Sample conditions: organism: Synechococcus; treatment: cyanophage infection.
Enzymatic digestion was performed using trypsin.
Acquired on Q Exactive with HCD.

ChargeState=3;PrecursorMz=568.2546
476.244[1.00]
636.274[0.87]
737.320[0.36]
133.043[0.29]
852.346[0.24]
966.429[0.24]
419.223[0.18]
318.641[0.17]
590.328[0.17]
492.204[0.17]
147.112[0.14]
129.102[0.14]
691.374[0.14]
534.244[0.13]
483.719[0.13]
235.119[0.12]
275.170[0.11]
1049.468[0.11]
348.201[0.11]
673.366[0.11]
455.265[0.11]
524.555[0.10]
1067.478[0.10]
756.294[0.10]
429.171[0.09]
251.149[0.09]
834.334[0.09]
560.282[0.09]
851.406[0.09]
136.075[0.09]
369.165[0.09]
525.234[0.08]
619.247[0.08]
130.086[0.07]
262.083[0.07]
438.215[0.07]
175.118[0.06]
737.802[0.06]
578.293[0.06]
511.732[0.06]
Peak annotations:
y6 476.244
y7 636.274
y8 737.320
imm(C(cam)) 133.043
y9 852.346
b8 966.429
y5 419.223
y7(2+) 318.641
b5 590.328
y1 147.112
y1-H2O 129.102
b6 691.374
b9(2+) 534.244
b8(2+) 483.719
int(PH) 235.119
y3 275.170
b9-H2O 1049.468
b3 348.201
b6-H2O 673.366
b9 1067.478
int(HL) 251.149
y9-H2O 834.334
b7 851.406
y8(2+) 369.165
b9-H2O(2+) 525.234
y7-NH3 619.247
y1-NH3 130.086
int(TC[+57.0215]) 262.083
y14-H2O(2+) 737.802
int(PHLET) 578.293
Possible identities: {"IPHLETC[+57.0215]DTC[+57.0215]GGSGAK": 0.99}
Mods: carbamidomethylation on C7 and carbamidomethylation on C10 | Precursor error: -1.8 ppm | Share of listed intensity explained: 86% | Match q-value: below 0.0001